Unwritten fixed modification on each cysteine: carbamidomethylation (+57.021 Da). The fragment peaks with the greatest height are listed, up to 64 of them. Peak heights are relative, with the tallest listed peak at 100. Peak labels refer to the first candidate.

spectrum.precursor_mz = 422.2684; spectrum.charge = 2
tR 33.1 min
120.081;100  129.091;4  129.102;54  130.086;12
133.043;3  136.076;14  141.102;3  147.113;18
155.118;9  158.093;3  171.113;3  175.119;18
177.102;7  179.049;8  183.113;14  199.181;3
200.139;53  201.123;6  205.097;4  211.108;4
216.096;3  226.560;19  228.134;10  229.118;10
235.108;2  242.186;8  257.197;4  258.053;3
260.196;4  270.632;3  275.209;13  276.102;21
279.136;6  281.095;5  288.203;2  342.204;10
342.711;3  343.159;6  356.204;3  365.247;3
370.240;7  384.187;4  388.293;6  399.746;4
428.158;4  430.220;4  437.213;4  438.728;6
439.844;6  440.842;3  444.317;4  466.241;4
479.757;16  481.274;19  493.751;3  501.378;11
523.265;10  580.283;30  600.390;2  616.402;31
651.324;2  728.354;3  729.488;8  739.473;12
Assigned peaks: 147.113 (y1) | 275.209 (y2) | 388.293 (y3) | 501.378 (y4) | 616.402 (y5) | 729.488 (y6) | 365.247 (y6(2+)) | 228.134 (b2) | 343.159 (b3) | 129.102 (y1-H2O) | 130.086 (y1-NH3) | 257.197 (y2-H2O) | 211.108 (b2-NH3) | 200.139 (a2) | 342.204 (internal LDL)
Rank 1: NLDLLKK
Probability: 0.98
Modifications: none
Molecular formula: C38H70N10O11
Calculated monoisotopic mass: 842.5226 Da
Error: -0.4 ppm
Matched intensity: 36%
Measured neutral mass: 842.522 Da

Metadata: The analysed material came from Fervidobacterium changbaicum. The sample: strain: CBS-1; genome: CP026721. The sample was digested using trypsin. The measurements were made on Orbitrap Exploris 480.